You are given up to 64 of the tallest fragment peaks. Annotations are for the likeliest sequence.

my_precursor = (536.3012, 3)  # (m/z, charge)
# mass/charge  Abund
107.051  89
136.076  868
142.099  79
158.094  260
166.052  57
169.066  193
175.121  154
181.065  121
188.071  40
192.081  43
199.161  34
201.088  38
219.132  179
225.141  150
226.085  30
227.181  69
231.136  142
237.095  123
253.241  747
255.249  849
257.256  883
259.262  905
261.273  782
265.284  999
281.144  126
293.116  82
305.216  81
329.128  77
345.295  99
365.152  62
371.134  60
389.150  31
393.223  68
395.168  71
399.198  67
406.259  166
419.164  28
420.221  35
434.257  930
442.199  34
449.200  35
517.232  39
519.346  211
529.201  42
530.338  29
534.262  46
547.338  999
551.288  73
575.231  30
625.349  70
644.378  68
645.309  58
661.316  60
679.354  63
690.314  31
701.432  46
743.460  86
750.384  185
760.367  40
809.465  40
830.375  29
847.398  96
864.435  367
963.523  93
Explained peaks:
175.12,y1+
219.13,y3++
551.29,y4+
679.35,y5+
750.38,y6+
864.44,y7+
434.26,b1+
547.34,b2+
743.46,b4+
158.09,y1-NH3+
420.22,y3-NH3+
534.26,y4-NH3+
847.40,y7-NH3+
406.26,a1+
519.35,a2+
136.08,Y immonium
305.22,whole tag
Best match: [TMTpro]-ELPVNAQNYVR 99%
Precursor mass error: +1.1 ppm
Matched intensity: 38%
Bonds covered: 8 of 10
Residues whose order the peaks leave open: P3-V4, Y9-V10

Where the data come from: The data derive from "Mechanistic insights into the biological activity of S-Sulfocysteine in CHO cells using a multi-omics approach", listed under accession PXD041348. Sample: Cricetulus griseus. Sample conditions: run type: fraction series; strain: CHO-K1 GS; material: cells; extract: tryptic peptides, high pH reversed-phase fraction; fraction: fraction 2. The peptides result from digestion with trypsin. Mass spectrometer used: timsTOF Pro.